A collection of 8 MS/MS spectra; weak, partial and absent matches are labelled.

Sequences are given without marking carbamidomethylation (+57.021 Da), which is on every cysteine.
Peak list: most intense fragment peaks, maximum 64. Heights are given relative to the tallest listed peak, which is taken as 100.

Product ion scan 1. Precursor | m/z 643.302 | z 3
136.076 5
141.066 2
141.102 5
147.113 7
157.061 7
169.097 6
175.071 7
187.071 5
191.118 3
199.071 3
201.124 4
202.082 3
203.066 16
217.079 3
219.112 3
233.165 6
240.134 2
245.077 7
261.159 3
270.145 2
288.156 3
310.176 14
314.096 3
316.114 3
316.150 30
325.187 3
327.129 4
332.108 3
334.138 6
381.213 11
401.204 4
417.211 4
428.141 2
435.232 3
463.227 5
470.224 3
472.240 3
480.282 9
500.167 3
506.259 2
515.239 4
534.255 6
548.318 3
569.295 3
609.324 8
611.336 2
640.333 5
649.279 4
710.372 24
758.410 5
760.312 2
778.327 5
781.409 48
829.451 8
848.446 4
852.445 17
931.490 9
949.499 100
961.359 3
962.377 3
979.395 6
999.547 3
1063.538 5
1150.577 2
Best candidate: SDLFADESNPAATEVAYK [almost certain]
Fragment ions: 949.499 (y9), 781.409 (y7), 316.150 (b3), 710.372 (y6), 852.445 (y8), 203.066 (b2), 310.176 (y2), 381.213 (y3), 480.282 (y4), 931.490 (y9-H2O), 609.324 (y5), 245.077 (int(DE)), 147.113 (y1), 175.071 (a2), 979.395 (b9), 534.255 (b5), 334.138 (int(FAD)), 169.097 (int(PA)), 233.165 (int(LF-CO)), 1063.538 (y10), 141.102 (int(PA-CO)), 778.327 (b7), 136.076 (Imm-Y), 187.071 (int(AD)), 649.279 (b6), 401.204 (int(ATEV)), 288.156 (a3), 261.159 (int(LF)), 569.295 (int(PAATEV)), 219.112 (int(FA)), 316.114 (int(ADE)), 332.108 (int(DES)), 962.377 (b9-NH3), 202.082 (int(SN)), 314.096 (int(DES-H2O)), 470.224 (int(PAATE)), 191.118 (int(FA-CO)), 760.312 (b7-H2O), 240.134 (int(PAA)), 1150.577 (y11), 506.259 (a5)

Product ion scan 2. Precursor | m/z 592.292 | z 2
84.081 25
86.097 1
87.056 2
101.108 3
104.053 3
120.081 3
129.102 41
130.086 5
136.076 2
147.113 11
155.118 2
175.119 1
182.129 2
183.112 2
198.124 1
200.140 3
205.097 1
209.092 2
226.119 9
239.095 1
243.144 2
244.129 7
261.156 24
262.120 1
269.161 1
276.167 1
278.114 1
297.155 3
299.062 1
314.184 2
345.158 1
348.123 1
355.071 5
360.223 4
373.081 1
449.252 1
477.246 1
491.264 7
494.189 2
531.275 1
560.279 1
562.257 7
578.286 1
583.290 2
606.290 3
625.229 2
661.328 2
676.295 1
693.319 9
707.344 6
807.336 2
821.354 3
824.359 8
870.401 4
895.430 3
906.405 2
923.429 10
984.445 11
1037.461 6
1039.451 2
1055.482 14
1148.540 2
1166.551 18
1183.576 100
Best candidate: KANYTDMVNK [almost certain]
Fragment ions: 1183.576 (prec), 129.102 (y1-H2O), 84.081 (Imm-K-NH3), 261.156 (y2), 1055.482 (y9), 984.445 (y8), 147.113 (y1), 923.429 (b8), 693.319 (b6), 824.359 (b7), 491.264 (y4), 244.129 (y2-NH3), 1037.461 (b9), 707.344 (y6), 130.086 (y1-NH3), 870.401 (y7), 360.223 (y3), 200.140 (b2), 895.430 (a8), 297.155 (b3-NH3), 606.290 (y5), 101.108 (a1), 104.053 (Imm-M), 583.290 (prec-H2O²⁺), 87.056 (Imm-N), 136.076 (Imm-Y), 807.336 (b7-NH3), 906.405 (b8-NH3), 494.189 (int(NYTD)), 243.144 (y2-H2O), 182.129 (b2-H2O), 183.112 (b2-NH3), 314.184 (b3), 560.279 (b5-H2O), 449.252 (a4), 578.286 (b5), 676.295 (b6-NH3), 477.246 (b4), 345.158 (int(MVN)), 348.123 (int(TDM))

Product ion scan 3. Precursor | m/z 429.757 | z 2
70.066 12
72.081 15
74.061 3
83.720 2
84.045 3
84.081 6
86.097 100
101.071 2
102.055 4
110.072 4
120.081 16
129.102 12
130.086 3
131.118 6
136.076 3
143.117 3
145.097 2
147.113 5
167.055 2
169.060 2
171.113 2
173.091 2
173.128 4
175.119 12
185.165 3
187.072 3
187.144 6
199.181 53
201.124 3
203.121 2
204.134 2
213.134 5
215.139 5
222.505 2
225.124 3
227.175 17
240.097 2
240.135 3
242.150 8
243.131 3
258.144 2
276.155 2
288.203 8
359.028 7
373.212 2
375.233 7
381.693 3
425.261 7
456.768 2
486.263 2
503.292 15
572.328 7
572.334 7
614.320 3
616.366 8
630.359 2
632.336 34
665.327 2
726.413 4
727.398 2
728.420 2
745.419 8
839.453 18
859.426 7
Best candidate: LLEAREK [more likely than not]; alternatively LLEQSLR [less likely]
Different peptides fit this precursor.
Fragment ions (first sequence): 86.097 (Imm-L/I), 199.181 (a2), 632.336 (y5), 227.175 (b2), 503.292 (y4), 129.102 (y1-H2O), 745.419 (y6), 84.081 (Imm-K-NH3), 147.113 (y1), 102.055 (Imm-E), 84.045 (Imm-E-H2O), 614.320 (y5-H2O), 130.086 (y1-NH3), 373.212 (y6²⁺), 276.155 (y2), 258.144 (y2-H2O), 486.263 (y4-NH3)

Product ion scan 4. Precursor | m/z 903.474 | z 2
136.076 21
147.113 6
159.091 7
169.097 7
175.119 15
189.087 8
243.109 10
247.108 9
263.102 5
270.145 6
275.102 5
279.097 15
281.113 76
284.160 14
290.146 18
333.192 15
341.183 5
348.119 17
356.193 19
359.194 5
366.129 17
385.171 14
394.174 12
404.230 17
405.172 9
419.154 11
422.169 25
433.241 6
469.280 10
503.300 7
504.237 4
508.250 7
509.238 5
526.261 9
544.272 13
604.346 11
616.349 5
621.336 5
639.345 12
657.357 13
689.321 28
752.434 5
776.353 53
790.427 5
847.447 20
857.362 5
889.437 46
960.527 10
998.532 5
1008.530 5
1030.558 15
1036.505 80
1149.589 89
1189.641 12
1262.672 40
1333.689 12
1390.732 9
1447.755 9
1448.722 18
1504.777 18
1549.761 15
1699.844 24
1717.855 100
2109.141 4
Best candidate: STIGGQILFLSGQVDDR [almost certain]
Fragment ions: 1149.589 (y10), 1036.505 (y9), 776.353 (y7), 889.437 (y8), 1262.672 (y11), 689.321 (y6), 356.193 (int(IGGQ)), 290.146 (y2), 1504.777 (y14), 175.119 (y1), 284.160 (b3-H2O), 544.272 (b6), 657.357 (b7), 639.345 (b7-H2O), 243.109 (int(GGQ)), 526.261 (b6-H2O), 1447.755 (y13), 1390.732 (y12), 405.172 (y3), 189.087 (b2), 359.194 (b4), 341.183 (b4-H2O), 752.434 (b8-H2O), 504.237 (y4)

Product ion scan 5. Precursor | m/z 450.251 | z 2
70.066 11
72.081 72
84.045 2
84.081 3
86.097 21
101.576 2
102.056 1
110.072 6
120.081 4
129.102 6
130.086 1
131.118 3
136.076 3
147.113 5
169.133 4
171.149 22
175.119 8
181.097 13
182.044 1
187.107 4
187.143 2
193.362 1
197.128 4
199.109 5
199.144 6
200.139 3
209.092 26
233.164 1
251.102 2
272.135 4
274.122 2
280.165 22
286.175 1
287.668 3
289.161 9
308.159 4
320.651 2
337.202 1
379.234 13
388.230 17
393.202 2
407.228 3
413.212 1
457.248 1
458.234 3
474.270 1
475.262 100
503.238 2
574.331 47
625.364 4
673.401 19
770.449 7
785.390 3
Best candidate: EPVVSVNR [almost certain]
Fragment ions: 475.262 (y4), 72.081 (Imm-V), 574.331 (y5), 209.092 (b2-H2O), 171.149 (int(VV-CO)), 673.401 (y6), 388.230 (y3), 70.066 (Imm-P), 289.161 (y2), 175.119 (y1), 770.449 (y7), 199.144 (int(VV)), 199.109 (a2), 308.159 (b3-H2O), 197.128 (int(PV)), 272.135 (y2-NH3), 187.107 (int(VS)), 169.133 (int(PV-CO)), 458.234 (y4-NH3), 407.228 (b4-H2O), 287.668 (y5²⁺), 84.045 (Imm-E-H2O), 457.248 (y4-H2O), 286.175 (int(VVS)), 102.056 (a1), 337.202 (y6²⁺)

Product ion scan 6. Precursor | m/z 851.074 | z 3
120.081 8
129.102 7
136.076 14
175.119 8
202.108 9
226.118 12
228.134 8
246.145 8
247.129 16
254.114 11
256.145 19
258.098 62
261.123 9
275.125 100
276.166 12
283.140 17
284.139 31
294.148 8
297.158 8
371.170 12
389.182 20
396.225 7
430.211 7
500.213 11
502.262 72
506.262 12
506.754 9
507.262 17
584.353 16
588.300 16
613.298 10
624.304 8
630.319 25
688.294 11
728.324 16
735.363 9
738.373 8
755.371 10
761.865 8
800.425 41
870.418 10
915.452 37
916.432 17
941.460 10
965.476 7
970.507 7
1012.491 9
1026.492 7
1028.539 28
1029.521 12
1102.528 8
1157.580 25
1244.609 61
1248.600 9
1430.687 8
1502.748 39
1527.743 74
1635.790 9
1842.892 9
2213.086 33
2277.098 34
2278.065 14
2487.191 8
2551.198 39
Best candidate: HHPGQIEAAAIMEHILDGSSYM[+15.9949]K [highly likely]
Fragment ions: 275.125 (b2), 2551.198 (prec), 2277.098 (y21), 2213.086 (y21-CH4SO), 247.129 (a2), 136.076 (Imm-Y), 688.294 (y6), 941.460 (b9), 870.418 (b8), 1635.790 (b15), 1012.491 (b10), 506.754 (b10²⁺), 294.148 (y2), 761.865 (b14²⁺), 129.102 (y1-H2O)

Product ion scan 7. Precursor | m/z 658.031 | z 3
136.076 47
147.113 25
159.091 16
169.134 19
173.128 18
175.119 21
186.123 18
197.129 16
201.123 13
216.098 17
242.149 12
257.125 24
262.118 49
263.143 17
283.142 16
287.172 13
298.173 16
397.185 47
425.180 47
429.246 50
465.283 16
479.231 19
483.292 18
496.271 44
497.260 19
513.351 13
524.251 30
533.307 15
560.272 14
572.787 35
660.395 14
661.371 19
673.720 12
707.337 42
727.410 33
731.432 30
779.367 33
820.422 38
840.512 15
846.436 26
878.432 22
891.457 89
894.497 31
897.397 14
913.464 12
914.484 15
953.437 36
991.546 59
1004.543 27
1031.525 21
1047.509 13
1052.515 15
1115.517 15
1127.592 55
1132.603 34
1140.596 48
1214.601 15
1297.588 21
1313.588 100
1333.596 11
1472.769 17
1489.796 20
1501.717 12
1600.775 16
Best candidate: GKTPVPVTNSPYASDVLVK [highly likely]
Fragment ions: 991.546 (y9), 136.076 (Imm-Y), 496.271 (y9²⁺), 894.497 (b9), 731.432 (y7), 147.113 (y1), 1489.796 (y14), 186.123 (b2), 483.292 (b5), 1472.769 (y14-NH3), 465.283 (b5-H2O), 660.395 (y6), 287.172 (b3), 242.149 (b5²⁺)

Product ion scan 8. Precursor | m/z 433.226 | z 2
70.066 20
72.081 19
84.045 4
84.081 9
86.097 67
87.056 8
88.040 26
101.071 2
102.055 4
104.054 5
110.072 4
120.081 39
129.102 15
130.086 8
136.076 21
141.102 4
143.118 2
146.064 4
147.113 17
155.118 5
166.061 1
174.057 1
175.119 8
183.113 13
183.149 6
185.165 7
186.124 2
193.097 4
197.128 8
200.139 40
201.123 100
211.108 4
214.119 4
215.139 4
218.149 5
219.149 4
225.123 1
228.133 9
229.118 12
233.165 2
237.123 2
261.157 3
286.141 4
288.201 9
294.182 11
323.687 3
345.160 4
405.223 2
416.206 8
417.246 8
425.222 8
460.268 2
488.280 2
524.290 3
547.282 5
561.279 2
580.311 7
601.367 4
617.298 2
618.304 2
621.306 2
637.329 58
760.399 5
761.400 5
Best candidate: DLGYELR [highly likely]
Fragment ions: 201.123 (a2), 86.097 (Imm-L/I), 637.329 (y5), 88.040 (a1), 136.076 (Imm-Y), 229.118 (b2), 288.201 (y2), 417.246 (y3), 175.119 (y1), 580.311 (y4), 211.108 (b2-H2O), 286.141 (b3), 84.045 (Imm-E-H2O), 102.055 (Imm-E)

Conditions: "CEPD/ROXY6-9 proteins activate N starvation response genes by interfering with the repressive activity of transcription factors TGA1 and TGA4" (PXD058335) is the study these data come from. Sample origin: Arabidopsis thaliana. Proximity labeling (TurboID) was used to identify proteins near the glutaredoxin-like protein ROXY9/CEPD in Arabidopsis roots, to understand how CEPDs activate nitrogen starvation response genes through TGA1/TGA4 transcription factors. Roots from UBQ10:HA2-TurboID-ROXY9 lines (cepd quadruple mutant background) and a UBQ10:HA2-TurboID control line, grown under full-nutrition or full-to-low nitrogen transfer regimes, were biotin-labeled in 4 independent experiments. The protease used was trypsin. Instrument | Q Exactive HF. Fragment peaks have been charge-reduced to 1+ wherever their charge could be determined.